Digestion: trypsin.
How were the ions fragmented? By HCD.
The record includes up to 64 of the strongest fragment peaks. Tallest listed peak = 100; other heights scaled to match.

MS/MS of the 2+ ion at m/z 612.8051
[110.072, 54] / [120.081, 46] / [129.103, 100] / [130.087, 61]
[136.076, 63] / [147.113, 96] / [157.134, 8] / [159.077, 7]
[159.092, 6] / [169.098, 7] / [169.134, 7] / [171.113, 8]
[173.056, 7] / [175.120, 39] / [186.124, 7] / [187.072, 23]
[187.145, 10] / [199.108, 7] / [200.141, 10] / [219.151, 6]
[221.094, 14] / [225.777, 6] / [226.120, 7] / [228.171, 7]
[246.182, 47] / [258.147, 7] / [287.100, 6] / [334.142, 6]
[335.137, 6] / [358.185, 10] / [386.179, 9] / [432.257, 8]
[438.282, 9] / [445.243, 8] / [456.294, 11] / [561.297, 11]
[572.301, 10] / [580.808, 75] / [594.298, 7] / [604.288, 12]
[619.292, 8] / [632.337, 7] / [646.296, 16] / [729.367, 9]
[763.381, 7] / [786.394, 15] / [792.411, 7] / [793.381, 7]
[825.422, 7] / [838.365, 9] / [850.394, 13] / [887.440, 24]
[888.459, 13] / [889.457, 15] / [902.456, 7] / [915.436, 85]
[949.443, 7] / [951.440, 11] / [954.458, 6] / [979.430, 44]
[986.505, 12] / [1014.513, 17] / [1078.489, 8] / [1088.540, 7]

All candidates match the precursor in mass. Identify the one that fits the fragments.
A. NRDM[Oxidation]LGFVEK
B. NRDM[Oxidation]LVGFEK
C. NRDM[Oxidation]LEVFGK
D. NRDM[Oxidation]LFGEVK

(D)
Matches (b and y ions) = 7 for A, 6 for B, 5 for C and 9 for D.

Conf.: very high
Fragment annotation:
- 120.081: Imm-F
- 129.103: y1-H2O
- 130.087: y1-NH3
- 147.113: y1
- 228.171: y2-H2O
- 246.182: y2
- 334.142: FGE internal
- 358.185: a3
- 386.179: b3
- 561.297: y5-H2O
- 580.808: p-CH4SO²⁺
- 604.288: p-NH3²⁺
- 646.296: b5
- 729.367: b6-CH4SO
- 786.394: b7-CH4SO
- 793.381: b6
- 850.394: b7
- 915.436: b8-CH4SO
- 951.440: a8
- 954.458: y8
- 979.430: b8
- 1078.489: b9